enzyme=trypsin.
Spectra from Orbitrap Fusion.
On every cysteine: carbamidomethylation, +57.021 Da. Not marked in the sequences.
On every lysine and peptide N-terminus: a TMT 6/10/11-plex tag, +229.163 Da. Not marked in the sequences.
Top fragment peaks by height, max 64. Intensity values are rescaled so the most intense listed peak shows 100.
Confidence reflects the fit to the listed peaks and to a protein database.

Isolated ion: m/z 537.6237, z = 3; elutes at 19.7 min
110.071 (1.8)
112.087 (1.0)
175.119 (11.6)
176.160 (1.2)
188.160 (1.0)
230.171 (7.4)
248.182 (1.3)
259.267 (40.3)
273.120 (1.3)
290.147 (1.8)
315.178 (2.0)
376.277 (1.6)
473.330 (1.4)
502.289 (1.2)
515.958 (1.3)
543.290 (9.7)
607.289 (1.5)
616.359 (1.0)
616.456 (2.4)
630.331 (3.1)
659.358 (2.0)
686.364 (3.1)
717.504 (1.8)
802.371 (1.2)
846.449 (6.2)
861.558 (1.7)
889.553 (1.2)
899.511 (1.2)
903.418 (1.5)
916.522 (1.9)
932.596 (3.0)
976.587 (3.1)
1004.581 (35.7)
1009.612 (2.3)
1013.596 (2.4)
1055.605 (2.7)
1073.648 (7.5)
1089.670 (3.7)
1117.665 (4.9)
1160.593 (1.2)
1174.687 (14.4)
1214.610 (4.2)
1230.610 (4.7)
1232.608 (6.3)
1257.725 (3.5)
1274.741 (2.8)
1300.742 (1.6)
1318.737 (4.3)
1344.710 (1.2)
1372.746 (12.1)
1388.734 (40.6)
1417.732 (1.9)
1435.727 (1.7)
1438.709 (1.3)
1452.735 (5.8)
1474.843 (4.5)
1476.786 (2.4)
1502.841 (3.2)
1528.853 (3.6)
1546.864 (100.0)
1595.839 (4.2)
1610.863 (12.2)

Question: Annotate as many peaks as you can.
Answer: 175.12 y1, 290.15 y2, 607.29 y5, 889.55 b5, 1004.58 b6, 1117.67 b7, 1174.69 b8, 273.12 y2-NH3, 543.29 y5-CH4SO, 802.37 y8-CH4SO, 903.42 y9-CH4SO, 1257.73 b9-CH4SO, 1372.75 b10-CH4SO, 616.46 a2, 717.50 a3, 861.56 a5, 976.59 a6, 1089.67 a7, 1610.86 p, 112.09 immonium R-NH3, 230.17 whole tag

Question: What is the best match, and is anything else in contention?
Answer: GKTGSDLGM[+15.9949]DR, probability 0.99